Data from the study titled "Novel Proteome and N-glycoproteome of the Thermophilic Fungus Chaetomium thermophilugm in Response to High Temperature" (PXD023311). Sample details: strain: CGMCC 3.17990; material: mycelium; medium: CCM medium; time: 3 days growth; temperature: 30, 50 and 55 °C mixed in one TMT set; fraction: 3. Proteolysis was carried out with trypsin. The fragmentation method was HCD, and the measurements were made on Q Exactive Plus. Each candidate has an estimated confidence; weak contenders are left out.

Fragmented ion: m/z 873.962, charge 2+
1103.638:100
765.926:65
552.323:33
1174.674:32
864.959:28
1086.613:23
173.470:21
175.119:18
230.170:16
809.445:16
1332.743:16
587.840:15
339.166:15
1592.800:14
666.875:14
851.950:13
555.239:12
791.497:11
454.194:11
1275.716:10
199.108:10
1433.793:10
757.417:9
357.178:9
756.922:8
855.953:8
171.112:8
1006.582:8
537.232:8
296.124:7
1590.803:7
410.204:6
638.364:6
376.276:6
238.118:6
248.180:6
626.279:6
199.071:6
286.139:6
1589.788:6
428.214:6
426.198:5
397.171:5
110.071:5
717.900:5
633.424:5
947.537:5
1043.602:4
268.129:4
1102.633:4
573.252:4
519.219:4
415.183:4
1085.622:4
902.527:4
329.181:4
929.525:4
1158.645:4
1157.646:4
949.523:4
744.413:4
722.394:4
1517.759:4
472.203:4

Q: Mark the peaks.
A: 175.119 [y1+ +R] | 633.424 [y3+ +TK(+229.16)] | 791.497 [y5+ +SA] | 1006.582 [y7+ +SQ] | 1103.638 [y8+ +P] | 552.323 [y8++] | 1174.674 [y9+ +A] | 587.840 [y9++] | 1275.716 [y10+ +T] | 638.364 [y10++] | 1332.743 [y11+ +G] | 666.875 [y11++] | 1433.793 [y12+ +T] | 765.926 [y13++ +P] | 809.445 [y14++ +S] | 415.183 [b4+] | 472.203 [b5+ +G] | 573.252 [b6+ +T] | 902.527 [y6-NH3+] | 1085.622 [y8-H2O+] | 1086.613 [y8-NH3+] | 1157.646 [y9-NH3+] | 756.922 [y13-H2O++] | 757.417 [y13-NH3++] | 199.071 [b2-H2O+] | 296.124 [b3-H2O+] | 397.171 [b4-H2O+] | 454.194 [b5-H2O+] | 555.239 [b6-H2O+] | 626.279 [b7-H2O+] | 286.139 [a3+] | 864.959 [precursor-H2O++] | 171.112 [int. PT-CO] | 199.108 [int. PT] | 357.178 [int. PTGT] | 428.214 [int. PTGTA] | 230.170 [tag ion] | 1158.645 [y9-NH3+ isotope]

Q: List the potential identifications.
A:
1. (+42.01)-SSPTGTAPSQSATK(+229.16)R (prob. 99%)

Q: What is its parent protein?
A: choline-phosphate cytidylyltransferase (CTHT_0045960, G0S9I0, Chaetomium thermophilum), residues 2 to 16.

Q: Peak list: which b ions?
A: b4, b5 and b6.